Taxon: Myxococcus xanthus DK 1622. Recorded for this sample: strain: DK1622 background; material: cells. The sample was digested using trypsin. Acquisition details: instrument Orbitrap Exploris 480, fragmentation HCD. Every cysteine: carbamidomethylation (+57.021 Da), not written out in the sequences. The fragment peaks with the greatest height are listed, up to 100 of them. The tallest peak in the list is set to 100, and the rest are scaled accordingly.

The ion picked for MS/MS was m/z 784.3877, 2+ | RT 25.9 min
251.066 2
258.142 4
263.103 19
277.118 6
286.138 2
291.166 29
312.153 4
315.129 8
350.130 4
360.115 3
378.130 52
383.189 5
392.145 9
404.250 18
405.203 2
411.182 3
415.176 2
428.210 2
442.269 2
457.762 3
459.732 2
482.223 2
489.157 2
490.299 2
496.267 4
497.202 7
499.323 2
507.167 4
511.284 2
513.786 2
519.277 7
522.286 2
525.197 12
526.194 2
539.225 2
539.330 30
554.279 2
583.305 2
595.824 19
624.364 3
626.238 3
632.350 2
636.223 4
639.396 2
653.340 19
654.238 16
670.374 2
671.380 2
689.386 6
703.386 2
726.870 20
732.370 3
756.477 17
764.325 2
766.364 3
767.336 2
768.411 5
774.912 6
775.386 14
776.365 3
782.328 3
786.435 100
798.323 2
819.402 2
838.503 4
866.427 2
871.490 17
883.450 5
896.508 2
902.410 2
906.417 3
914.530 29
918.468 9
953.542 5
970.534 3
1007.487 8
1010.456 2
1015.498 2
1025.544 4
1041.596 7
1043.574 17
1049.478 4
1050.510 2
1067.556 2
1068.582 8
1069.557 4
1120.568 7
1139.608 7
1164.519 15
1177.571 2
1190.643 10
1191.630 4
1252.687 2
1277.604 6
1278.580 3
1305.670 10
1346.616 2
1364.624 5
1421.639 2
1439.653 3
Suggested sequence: DFDFEKPGLDISGK - 99%
Theoretical neutral mass: 1566.7566 Da; Species: Myxococcus xanthus; Measured neutral mass: 1566.761 Da
Fragment annotation:
mz,ion
263.103,b2
277.118,int(FE)
286.138,int(GLD)
291.166,y3
350.130,a3
360.115,b3-18
378.130,b3
383.189,int(PGLD)
392.145,int(DFE)
404.250,y4
457.762,y9^2+
497.202,a4
519.277,y5
522.286,y10^2+
525.197,b4
583.305,int(PGLDIS)
595.824,y11^2+
636.223,b5-18
653.340,y12^2+
654.238,b5
671.380,y7-18
689.386,y7
726.870,y13^2+
764.325,b6-18
775.386,precursor-18^2+
782.328,b6
786.435,y8
896.508,y9-18
914.530,y9
1043.574,y10
1049.478,b9
1164.519,b10
1190.643,y11
1277.604,b11
1305.670,y12
1346.616,b12-18
1364.624,b12
1421.639,b13